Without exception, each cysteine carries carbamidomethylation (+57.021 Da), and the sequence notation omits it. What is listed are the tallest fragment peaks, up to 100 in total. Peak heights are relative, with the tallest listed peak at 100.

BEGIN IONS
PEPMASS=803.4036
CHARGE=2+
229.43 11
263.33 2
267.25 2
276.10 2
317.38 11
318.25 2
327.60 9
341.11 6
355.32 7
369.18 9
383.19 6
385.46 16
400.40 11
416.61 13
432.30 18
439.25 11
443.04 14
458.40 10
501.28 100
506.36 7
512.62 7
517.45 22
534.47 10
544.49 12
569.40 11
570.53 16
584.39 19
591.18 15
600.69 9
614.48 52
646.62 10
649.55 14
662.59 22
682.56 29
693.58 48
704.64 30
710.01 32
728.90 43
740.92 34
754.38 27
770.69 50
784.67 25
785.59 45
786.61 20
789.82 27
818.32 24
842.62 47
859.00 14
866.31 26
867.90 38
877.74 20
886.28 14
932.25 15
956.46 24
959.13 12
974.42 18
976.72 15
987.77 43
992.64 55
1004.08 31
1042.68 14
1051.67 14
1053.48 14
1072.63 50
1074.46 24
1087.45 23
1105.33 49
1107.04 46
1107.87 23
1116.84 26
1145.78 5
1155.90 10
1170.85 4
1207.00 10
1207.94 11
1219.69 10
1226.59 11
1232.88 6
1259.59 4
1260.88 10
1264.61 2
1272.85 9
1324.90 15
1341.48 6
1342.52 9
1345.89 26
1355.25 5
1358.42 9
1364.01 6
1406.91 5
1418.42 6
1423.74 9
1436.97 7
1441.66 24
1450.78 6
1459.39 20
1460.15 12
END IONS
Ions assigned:
317.38 y(3)
501.28 y(5)
614.48 y(6)
842.62 y(8)
1072.63 y(10)
1219.69 y(11)
682.56 y(13)^2+
1450.78 y(14)
534.47 b(5)
649.55 b(6)
992.64 b(9)
1259.59 y(12)-NH3
369.18 b(4)-H2O
974.42 b(9)-H2O
1087.45 b(10)-H2O
1441.66 b(14)-H2O
506.36 a(5)
Proposed peptides:
1) (ac)-LSSGFDDIDLPSAVK [90%]
Molecular formula: C71H112N16O26
Calculated monoisotopic mass: 1604.7934 Da
Mass error: -0.4 ppm
Share of listed intensity explained: 26%
Backbone bonds with an ion: 9 of 14
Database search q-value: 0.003
Protein: Plakophilin-3 (PKP3, Q9Y446)
Protein positions: 312-326
Taxon: Homo sapiens
Precursor neutral mass: 1604.793 Da
Order not fixed by the main ion series: S3-G4, I8-D9, P11-S12, A13-K15

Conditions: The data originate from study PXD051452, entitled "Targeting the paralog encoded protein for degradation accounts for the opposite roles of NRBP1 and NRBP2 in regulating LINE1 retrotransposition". Species: Homo sapiens. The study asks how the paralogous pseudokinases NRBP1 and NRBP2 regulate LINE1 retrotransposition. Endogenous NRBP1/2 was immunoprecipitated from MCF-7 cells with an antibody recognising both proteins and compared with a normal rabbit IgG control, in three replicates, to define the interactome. Experimental condition: strain: MCF-7; material: cells; extract: immunoprecipitate, in-gel trypsin digest. Digestion enzyme: trypsin. Fragment m/z values are accurate only to about 0.5.